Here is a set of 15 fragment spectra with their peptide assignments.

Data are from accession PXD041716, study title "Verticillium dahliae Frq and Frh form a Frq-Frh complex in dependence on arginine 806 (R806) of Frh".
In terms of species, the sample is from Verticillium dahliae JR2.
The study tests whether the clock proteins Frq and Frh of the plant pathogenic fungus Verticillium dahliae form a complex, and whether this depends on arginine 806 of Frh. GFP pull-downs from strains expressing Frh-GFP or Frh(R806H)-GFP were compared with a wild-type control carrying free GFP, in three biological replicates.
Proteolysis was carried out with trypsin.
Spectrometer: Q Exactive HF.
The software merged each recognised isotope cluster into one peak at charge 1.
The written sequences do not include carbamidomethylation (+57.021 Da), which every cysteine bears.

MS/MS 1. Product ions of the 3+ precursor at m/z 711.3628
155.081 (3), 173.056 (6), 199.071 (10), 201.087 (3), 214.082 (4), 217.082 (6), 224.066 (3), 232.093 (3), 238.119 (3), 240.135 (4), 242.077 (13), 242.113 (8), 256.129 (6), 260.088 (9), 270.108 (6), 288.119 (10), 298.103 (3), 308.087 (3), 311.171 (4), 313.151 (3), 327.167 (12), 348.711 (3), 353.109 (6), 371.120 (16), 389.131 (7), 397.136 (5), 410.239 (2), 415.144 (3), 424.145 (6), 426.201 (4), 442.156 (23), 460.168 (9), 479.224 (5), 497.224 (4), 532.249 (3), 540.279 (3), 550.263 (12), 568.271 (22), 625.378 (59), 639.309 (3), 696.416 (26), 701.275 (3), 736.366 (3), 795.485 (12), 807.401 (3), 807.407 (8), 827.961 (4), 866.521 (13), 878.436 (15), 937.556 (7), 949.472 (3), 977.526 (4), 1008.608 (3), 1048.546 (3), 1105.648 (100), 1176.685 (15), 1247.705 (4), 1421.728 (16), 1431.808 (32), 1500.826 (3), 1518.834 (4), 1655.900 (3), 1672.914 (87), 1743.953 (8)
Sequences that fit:
1. DGSEAPGSPSAAPAAAVAPAGRPK | confident
Peak identities: {"155.081": "int PG", "173.056": "b2", "199.071": "int SE-18", "201.087": "int EA", "217.082": "int SE", "232.093": "a3", "238.119": "int PSA-18", "240.135": "int AAP", "242.077": "b3-18", "242.113": "int PGS", "256.129": "int PSA", "260.088": "b3", "270.108": "int SEA-18", "288.119": "int SEA", "311.171": "int AAPA", "313.151": "int APGS", "327.167": "int PSAA", "348.711": "y7^2", "371.120": "b4-18", "389.131": "b4", "410.239": "int PAAAV", "426.201": "int PGSPS", "442.156": "b5-18", "460.168": "b5", "625.378": "y6", "696.416": "y7", "701.275": "b8", "795.485": "y8", "827.961": "y19-18^2", "866.521": "y9", "937.556": "y10", "1105.648": "y12", "1176.685": "y13", "1431.808": "y16", "1500.826": "y17-18", "1518.834": "y17", "1655.900": "y19-17", "1672.914": "y19", "1743.953": "y20"}

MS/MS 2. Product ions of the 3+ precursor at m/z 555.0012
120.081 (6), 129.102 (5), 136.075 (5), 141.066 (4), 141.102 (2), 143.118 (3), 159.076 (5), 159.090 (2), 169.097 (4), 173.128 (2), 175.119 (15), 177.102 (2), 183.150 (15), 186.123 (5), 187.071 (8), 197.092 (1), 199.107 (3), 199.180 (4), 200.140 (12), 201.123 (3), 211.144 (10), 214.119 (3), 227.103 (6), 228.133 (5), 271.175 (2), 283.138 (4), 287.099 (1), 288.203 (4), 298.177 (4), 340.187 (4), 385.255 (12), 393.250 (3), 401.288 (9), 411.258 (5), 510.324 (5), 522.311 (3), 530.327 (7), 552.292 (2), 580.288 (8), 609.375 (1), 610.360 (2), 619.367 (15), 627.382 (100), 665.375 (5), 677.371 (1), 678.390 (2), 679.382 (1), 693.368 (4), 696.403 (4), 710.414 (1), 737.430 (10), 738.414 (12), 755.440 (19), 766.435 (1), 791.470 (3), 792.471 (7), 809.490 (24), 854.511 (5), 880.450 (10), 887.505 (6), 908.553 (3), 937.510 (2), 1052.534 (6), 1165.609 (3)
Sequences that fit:
1. VNGKPLSLVQPEILR | confident
Peak identities: {"173.128": "int LS-28", "175.119": "y1", "183.150": "int PL-28", "186.123": "a2", "197.092": "b2-17", "199.107": "int PE-28", "200.140": "int VQ-28", "201.123": "int LS", "211.144": "int PL", "214.119": "b2", "227.103": "int PE", "228.133": "int VQ", "271.175": "y2-17", "288.203": "y2", "298.177": "int PLS", "340.187": "int PEI", "401.288": "y3", "411.258": "int PLSL", "530.327": "y4", "609.375": "b6", "610.360": "y5-17", "627.382": "y5", "678.390": "b7-18", "679.382": "b7-17", "696.403": "b7", "737.430": "y6-18", "738.414": "y6-17", "755.440": "y6", "791.470": "b8-18", "792.471": "b8-17", "809.490": "b8", "854.511": "y7", "908.553": "b9"}

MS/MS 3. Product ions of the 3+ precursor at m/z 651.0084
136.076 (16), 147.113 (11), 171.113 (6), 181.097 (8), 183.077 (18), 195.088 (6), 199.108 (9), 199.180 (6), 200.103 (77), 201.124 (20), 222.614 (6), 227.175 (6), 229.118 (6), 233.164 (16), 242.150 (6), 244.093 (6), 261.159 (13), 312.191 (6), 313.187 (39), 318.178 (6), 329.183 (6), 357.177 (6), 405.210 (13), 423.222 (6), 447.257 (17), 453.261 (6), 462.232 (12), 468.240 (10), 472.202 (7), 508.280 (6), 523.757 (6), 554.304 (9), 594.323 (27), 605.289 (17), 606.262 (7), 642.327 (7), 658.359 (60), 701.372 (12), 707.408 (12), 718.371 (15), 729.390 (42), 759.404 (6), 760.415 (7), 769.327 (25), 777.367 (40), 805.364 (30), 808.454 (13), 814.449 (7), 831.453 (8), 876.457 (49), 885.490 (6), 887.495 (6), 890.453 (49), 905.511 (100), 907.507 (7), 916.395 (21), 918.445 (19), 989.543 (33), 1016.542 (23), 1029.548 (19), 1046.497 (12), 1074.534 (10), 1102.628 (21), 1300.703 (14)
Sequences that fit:
1. HGDKGYFIQPTIFSNVK | confident
Peak identities: {"136.076": "immonium Y", "147.113": "y1", "195.088": "b2", "312.191": "int PTI", "447.257": "y4", "453.261": "y8^2", "462.232": "int IFSN", "508.280": "y9-18^2", "523.757": "b9^2", "594.323": "y5", "707.408": "y6", "777.367": "a7", "805.364": "b7", "808.454": "y7", "887.495": "y8-18", "890.453": "a8", "905.511": "y8", "918.445": "b8", "1016.542": "y9-17", "1046.497": "b9"}

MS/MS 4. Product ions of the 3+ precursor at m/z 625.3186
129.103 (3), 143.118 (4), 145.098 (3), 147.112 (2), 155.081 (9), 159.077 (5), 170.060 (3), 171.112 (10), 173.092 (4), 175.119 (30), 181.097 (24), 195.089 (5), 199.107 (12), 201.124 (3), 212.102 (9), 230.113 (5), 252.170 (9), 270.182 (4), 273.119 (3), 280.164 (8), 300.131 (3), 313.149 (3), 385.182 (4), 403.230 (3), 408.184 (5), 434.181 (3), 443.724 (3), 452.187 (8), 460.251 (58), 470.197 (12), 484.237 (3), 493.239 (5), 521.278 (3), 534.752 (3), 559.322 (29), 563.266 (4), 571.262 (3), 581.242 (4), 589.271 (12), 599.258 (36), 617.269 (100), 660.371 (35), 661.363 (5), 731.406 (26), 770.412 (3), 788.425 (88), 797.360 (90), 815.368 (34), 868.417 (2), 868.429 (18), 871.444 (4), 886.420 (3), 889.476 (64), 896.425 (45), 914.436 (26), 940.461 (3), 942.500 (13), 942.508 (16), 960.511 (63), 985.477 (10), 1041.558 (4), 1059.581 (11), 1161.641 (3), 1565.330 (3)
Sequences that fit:
1. HGSSTFPTVATGATVGLDR | confident
Peak identities: {"143.118": "int VA-28", "145.098": "int AT-28", "155.081": "int AT-18", "159.077": "int TG", "171.112": "int VA", "173.092": "int AT", "175.119": "y1", "181.097": "int PT-18", "195.089": "b2", "199.107": "int PT", "201.124": "int TV", "212.102": "int ATG-18", "230.113": "int ATG", "270.182": "int VGL", "273.119": "y2-17", "280.164": "y5^2", "300.131": "b6-18^2", "403.230": "y3", "408.184": "b8^2", "452.187": "b5-18", "460.251": "y4", "470.197": "b5", "484.237": "b10-18^2", "493.239": "b10^2", "559.322": "y5", "563.266": "b12-18^2", "589.271": "a6", "599.258": "b6-18", "617.269": "b6", "660.371": "y6", "731.406": "y7", "770.412": "y8-18", "788.425": "y8", "797.360": "b8-18", "815.368": "b8", "889.476": "y9", "896.425": "b9-18", "914.436": "b9", "942.500": "y10-18", "960.511": "y10", "985.477": "b10", "1041.558": "y11-18", "1059.581": "y11"}

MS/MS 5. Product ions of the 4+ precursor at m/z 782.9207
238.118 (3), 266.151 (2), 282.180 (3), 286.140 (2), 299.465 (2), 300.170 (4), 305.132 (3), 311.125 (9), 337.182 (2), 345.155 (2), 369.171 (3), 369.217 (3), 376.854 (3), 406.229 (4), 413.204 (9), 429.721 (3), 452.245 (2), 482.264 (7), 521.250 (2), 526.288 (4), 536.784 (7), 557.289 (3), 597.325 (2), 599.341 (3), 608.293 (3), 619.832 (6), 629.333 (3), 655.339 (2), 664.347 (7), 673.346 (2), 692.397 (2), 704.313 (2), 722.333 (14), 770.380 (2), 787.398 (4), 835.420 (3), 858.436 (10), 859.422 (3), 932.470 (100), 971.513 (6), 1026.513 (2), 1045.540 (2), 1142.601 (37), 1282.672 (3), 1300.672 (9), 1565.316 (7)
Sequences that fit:
1. ALPSVELFNALTTTALWGTPLPLNSDGTTK | fairly confident
Peak identities: {"282.180": "b3", "300.170": "int LW", "345.155": "int WGT", "369.217": "b4", "406.229": "y4", "413.204": "int PSVE", "521.250": "y5", "526.288": "int PSVEL", "597.325": "b6", "608.293": "y6", "692.397": "b7-18", "704.313": "y7-18", "722.333": "y7", "835.420": "y8", "932.470": "y9", "971.513": "b9", "1045.540": "y10", "1142.601": "y11", "1282.672": "y13-18", "1300.672": "y13"}

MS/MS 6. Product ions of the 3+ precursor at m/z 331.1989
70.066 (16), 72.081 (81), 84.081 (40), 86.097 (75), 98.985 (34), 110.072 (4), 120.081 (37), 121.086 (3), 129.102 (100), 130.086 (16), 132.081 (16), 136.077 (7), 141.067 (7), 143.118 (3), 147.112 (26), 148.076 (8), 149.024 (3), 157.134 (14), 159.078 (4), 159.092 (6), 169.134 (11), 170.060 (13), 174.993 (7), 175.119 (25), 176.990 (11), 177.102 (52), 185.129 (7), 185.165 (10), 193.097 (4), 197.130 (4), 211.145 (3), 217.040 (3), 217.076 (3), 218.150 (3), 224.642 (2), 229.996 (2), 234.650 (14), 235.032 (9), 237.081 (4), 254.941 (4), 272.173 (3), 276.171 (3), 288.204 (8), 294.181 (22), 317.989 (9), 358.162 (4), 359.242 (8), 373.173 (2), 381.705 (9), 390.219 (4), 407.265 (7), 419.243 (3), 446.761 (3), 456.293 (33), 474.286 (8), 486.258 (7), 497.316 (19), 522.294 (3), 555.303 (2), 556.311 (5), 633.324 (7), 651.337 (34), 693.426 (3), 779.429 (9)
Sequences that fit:
1. VLKEDIFK | confident
Peak identities: {"72.081": "immonium V", "84.081": "immonium K-17", "86.097": "immonium L/I", "120.081": "immonium F", "121.086": "immonium F 13C", "129.102": "y1-18", "130.086": "y1-17", "147.112": "y1", "185.165": "a2", "276.171": "y2-18", "294.181": "y2", "358.162": "int EDI", "373.173": "int KED", "381.705": "y6-17^2", "390.219": "y6^2", "407.265": "y3", "446.761": "y7^2", "486.258": "int LKED", "522.294": "y4", "633.324": "y5-18", "651.337": "y5", "779.429": "y6"}

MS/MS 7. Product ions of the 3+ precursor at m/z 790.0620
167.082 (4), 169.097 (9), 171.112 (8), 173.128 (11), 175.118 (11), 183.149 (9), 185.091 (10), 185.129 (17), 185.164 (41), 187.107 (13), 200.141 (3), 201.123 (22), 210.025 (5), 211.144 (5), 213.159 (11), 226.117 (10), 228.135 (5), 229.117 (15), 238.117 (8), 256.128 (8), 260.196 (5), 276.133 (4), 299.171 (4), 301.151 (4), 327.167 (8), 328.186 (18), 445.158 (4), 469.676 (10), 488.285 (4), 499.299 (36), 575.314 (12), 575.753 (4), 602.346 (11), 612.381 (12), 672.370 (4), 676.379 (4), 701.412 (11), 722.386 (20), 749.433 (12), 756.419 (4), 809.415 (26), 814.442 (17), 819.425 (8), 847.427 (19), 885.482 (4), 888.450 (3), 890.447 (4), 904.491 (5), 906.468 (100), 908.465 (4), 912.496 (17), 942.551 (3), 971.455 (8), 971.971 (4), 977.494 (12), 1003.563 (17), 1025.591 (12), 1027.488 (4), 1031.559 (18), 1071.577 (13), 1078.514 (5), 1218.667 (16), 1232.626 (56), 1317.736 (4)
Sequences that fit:
1. VIDVDDVDDEDLLYHLPGAVR | fairly confident
Peak identities: {"175.118": "y1", "185.164": "a2", "213.159": "b2", "226.117": "int PGA", "228.135": "int GAV", "328.186": "b3", "445.158": "int DVDD", "499.299": "y5", "612.381": "y6", "749.433": "y7", "847.427": "y15-18^2", "912.496": "y8", "971.455": "y17^2", "1025.591": "y9", "1078.514": "y19^2"}

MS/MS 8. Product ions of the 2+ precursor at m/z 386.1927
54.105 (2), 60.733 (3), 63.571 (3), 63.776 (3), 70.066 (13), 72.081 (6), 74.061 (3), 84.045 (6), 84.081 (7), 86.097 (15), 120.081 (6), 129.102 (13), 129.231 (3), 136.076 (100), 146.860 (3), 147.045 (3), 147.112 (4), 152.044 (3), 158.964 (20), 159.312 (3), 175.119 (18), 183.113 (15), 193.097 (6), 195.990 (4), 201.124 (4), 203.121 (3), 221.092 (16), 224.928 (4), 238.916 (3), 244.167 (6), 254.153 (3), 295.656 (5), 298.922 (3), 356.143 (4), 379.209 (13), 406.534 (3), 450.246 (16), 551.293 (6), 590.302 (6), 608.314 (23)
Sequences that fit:
1. YGTAGFR | confident
Peak identities: {"74.061": "immonium T", "120.081": "immonium F", "136.076": "immonium Y", "175.119": "y1", "193.097": "a2", "221.092": "b2", "295.656": "y6-18^2", "379.209": "y3", "450.246": "y4", "551.293": "y5", "590.302": "y6-18", "608.314": "y6"}

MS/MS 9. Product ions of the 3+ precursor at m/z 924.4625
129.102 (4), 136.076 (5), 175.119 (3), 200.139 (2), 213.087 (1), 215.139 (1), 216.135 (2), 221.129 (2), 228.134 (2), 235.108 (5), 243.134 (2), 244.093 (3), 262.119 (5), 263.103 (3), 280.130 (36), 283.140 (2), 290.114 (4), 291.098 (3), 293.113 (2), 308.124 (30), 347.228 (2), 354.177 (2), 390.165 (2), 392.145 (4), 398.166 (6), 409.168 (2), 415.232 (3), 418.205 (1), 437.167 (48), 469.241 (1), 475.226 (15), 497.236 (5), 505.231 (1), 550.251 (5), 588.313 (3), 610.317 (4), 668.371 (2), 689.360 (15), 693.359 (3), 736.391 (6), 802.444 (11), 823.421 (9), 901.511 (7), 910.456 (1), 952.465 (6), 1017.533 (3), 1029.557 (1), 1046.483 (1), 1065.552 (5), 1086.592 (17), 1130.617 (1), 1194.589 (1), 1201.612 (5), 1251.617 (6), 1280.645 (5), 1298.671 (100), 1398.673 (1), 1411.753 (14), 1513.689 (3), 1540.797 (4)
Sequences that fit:
1. FTSKPGQASLLQDFGELESPYETVK | fairly confident
Peak identities: {"129.102": "y1-18", "136.076": "immonium Y", "221.129": "a2", "347.228": "y3", "736.391": "y6", "823.421": "y7", "910.456": "b17^2", "952.465": "y8", "1017.533": "b10", "1065.552": "y9", "1130.617": "b11", "1194.589": "y10", "1251.617": "y11", "1398.673": "y12", "1513.689": "y13"}

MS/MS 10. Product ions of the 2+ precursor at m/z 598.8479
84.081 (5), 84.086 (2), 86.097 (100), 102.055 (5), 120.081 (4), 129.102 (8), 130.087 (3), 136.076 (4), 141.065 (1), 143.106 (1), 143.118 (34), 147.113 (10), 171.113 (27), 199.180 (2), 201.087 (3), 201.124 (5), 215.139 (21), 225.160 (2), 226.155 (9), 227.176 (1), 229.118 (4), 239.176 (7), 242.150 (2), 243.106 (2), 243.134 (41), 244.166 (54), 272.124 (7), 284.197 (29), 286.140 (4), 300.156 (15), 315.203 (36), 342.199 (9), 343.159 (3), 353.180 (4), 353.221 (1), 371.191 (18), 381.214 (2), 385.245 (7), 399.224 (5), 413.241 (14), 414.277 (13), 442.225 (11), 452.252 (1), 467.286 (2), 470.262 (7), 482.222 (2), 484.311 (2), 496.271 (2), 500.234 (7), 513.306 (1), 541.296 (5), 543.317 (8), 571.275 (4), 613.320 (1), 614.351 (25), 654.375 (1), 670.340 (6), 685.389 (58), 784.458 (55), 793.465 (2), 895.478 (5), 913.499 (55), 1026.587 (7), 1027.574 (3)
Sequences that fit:
1. GLIEVAAEVAPK | confident
Peak identities: {"84.081": "immonium K-17", "86.097": "immonium L/I", "102.055": "immonium E", "129.102": "y1-18", "130.087": "y1-17", "143.118": "a2", "147.113": "y1", "171.113": "b2", "199.180": "int LI-28", "201.087": "int AE", "201.124": "int EV-28", "215.139": "int IE-28", "226.155": "y2-18", "227.176": "int LI", "229.118": "int EV", "242.150": "int VAA", "243.134": "int IE", "244.166": "y2", "272.124": "int AAE", "284.197": "b3", "300.156": "int EVA", "315.203": "y3", "371.191": "int EVAA", "385.245": "a4", "413.241": "b4", "414.277": "y4", "543.317": "y5", "614.351": "y6", "685.389": "y7", "784.458": "y8", "913.499": "y9", "1026.587": "y10"}

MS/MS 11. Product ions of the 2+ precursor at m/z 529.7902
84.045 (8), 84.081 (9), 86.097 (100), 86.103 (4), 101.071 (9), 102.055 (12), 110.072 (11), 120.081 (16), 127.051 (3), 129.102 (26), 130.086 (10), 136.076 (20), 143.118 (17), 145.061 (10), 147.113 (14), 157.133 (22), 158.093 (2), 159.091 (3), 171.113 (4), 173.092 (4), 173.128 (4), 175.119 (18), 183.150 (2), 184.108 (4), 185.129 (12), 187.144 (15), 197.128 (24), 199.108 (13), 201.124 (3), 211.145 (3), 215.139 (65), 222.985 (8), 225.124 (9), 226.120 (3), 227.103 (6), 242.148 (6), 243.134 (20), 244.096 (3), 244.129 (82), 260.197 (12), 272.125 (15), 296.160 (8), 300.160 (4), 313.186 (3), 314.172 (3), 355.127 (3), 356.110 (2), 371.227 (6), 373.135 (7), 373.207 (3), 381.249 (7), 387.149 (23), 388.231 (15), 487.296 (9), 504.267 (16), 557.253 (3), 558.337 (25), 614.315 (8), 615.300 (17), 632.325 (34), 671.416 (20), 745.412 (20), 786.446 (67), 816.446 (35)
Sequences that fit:
1. ELAIQDELK | confident
Peak identities: {"84.045": "immonium E-18", "84.081": "immonium K-17", "86.097": "immonium L/I", "101.071": "immonium Q", "102.055": "a1", "129.102": "y1-18", "130.086": "y1-17", "147.113": "y1", "157.133": "int LA-28", "185.129": "int LA", "215.139": "a2", "225.124": "b2-18", "242.148": "int IQ", "243.134": "b2", "260.197": "y2", "296.160": "b3-18", "313.186": "int AIQ", "314.172": "b3", "355.127": "int QDE-18", "371.227": "y3-18", "373.135": "int QDE", "373.207": "y6^2", "504.267": "y4", "614.315": "y5-18", "615.300": "y5-17", "632.325": "y5", "745.412": "y6", "816.446": "y7"}

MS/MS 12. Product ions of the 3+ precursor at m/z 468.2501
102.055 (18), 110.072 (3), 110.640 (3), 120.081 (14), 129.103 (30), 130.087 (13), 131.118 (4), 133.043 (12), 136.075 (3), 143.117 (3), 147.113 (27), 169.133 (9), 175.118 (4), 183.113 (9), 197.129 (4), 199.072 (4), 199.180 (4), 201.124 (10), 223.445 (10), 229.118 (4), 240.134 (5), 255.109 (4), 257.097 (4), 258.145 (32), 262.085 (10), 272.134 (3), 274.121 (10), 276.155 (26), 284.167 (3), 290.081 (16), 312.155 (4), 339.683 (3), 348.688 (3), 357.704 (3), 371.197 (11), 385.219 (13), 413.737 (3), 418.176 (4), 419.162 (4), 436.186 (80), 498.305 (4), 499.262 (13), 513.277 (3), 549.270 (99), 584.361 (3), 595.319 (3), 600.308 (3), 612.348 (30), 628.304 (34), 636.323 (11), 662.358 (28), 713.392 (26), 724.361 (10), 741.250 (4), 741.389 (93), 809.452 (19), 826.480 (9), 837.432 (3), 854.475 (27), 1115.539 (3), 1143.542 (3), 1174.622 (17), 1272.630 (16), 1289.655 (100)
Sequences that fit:
1. IDRLNELLCEK | confident
Peak identities: {"102.055": "immonium E", "129.103": "y1-18", "130.087": "y1-17", "133.043": "immonium C(cam)", "147.113": "y1", "201.124": "a2", "229.118": "b2", "258.145": "y2-18", "262.085": "int CE-28", "272.134": "int DR", "274.121": "int LC", "276.155": "y2", "290.081": "int CE", "371.197": "b6^2", "385.219": "b3", "418.176": "y3-18", "419.162": "y3-17", "436.186": "y3", "498.305": "b4", "499.262": "int DRLN", "513.277": "int RLNE", "549.270": "y4", "595.319": "b5-17", "612.348": "b5", "636.323": "y10-18^2", "662.358": "y5", "713.392": "a6", "724.361": "b6-17", "741.389": "b6", "826.480": "a7", "854.475": "b7", "1174.622": "y9", "1272.630": "y10-17", "1289.655": "y10"}

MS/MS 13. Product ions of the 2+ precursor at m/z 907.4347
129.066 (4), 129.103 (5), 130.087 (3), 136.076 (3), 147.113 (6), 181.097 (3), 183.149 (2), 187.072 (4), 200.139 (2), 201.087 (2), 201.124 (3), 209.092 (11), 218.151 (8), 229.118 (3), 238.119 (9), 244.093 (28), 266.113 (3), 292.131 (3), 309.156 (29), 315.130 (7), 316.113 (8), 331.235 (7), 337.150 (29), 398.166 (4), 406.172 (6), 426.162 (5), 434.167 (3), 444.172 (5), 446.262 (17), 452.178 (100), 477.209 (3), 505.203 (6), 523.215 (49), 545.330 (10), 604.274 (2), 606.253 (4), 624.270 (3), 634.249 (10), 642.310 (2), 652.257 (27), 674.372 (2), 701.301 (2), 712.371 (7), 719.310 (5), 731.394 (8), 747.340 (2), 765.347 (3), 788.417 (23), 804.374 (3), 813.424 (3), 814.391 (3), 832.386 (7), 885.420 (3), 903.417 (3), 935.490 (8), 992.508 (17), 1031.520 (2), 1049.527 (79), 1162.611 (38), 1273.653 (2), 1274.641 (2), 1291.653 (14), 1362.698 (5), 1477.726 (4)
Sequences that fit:
1. [-17.0265]-QPGADAEIGGFGGEVDLAK | confident
Peak identities: {"129.066": "int GA", "129.103": "y1-18", "130.087": "y1-17", "147.113": "y1", "181.097": "a2", "187.072": "int AD", "200.139": "y2-18", "201.087": "int AE", "201.124": "y2-17", "209.092": "b2", "218.151": "y2", "229.118": "int EV", "238.119": "a3", "244.093": "int GAD", "266.113": "b3", "309.156": "a4", "315.130": "int GADA", "316.113": "int DAE", "331.235": "y3", "337.150": "b4", "434.167": "b5-18", "446.262": "y4", "452.178": "b5", "505.203": "b6-18", "523.215": "b6", "545.330": "y5", "634.249": "b7-18", "652.257": "b7", "674.372": "y6", "731.394": "y7", "765.347": "b8", "788.417": "y8", "935.490": "y9", "992.508": "y10", "1031.520": "y11-18", "1049.527": "y11", "1162.611": "y12", "1273.653": "y13-18", "1291.653": "y13", "1362.698": "y14", "1477.726": "y15"}

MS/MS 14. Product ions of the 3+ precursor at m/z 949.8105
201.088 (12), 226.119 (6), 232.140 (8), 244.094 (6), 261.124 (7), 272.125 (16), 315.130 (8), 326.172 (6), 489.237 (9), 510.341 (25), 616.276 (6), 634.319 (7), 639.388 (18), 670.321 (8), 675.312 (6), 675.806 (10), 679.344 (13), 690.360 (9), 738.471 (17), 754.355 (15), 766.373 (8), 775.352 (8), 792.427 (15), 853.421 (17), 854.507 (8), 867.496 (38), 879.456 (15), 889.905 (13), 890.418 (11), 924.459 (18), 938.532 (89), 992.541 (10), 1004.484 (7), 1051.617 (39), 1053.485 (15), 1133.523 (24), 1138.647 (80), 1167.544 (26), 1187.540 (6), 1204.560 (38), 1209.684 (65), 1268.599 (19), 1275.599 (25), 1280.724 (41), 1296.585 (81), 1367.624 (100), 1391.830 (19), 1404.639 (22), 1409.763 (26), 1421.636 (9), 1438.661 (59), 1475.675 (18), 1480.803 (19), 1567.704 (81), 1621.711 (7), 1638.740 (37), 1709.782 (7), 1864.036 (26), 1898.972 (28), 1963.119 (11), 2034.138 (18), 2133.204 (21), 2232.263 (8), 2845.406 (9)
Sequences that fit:
1. YPLDQHVAENEAAEAASLAEVEHLIK | confident
Peak identities: {"201.088": "int AE", "244.094": "int DQ", "261.124": "b2", "272.125": "int EAA", "315.130": "int AEN", "326.172": "int PLD", "489.237": "b4", "510.341": "y4", "639.388": "y5", "675.312": "b12-18^2", "675.806": "b12-17^2", "690.360": "int PLDQHV", "754.355": "b6", "775.352": "b14-18^2", "853.421": "b7", "867.496": "y7", "889.905": "b17-18^2", "924.459": "b8", "938.532": "y8", "1051.617": "y9", "1138.647": "y10", "1167.544": "b10", "1209.684": "y11", "1268.599": "a11", "1280.724": "y12", "1296.585": "b11", "1367.624": "b12", "1409.763": "y13", "1421.636": "b13-17", "1438.661": "b13", "1480.803": "y14", "1567.704": "b14", "1621.711": "b15-17", "1638.740": "b15", "1709.782": "b16"}

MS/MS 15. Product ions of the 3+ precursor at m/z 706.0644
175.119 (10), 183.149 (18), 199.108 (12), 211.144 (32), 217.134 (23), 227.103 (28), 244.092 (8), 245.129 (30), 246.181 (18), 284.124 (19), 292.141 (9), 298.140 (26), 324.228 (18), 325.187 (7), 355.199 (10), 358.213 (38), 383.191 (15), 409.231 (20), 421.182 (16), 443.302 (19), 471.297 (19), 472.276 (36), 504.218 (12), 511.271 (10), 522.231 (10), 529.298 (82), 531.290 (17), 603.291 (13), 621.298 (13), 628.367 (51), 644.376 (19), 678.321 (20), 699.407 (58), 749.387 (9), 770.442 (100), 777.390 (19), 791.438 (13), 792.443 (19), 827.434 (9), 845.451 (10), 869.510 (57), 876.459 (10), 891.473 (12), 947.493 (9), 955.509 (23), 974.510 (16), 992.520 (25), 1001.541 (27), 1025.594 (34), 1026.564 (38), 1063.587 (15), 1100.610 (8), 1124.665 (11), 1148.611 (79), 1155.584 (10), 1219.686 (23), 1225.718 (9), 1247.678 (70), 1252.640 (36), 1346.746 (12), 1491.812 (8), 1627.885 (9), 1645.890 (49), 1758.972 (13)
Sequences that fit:
1. FPLIPGHETVGVVAAVGPEVK | confident
Peak identities: {"183.149": "int PL-28", "199.108": "int PE-28", "211.144": "int PL", "217.134": "a2", "227.103": "int PE", "245.129": "b2", "246.181": "y2", "284.124": "int GPE", "292.141": "int PGH", "324.228": "int PLI", "325.187": "int AVGP", "358.213": "b3", "383.191": "int VGPE", "421.182": "int PGHE", "443.302": "a4", "471.297": "b4", "472.276": "y4", "522.231": "int PGHET", "529.298": "y5", "621.298": "int PGHETV", "628.367": "y6", "699.407": "y7", "770.442": "y8", "869.510": "y9", "891.473": "b8", "974.510": "b9-18", "992.520": "b9", "1025.594": "y11", "1124.665": "y12", "1148.611": "b11", "1219.686": "a12", "1225.718": "y13", "1247.678": "b12", "1346.746": "b13", "1491.812": "y15", "1627.885": "y17-18", "1645.890": "y17", "1758.972": "y18"}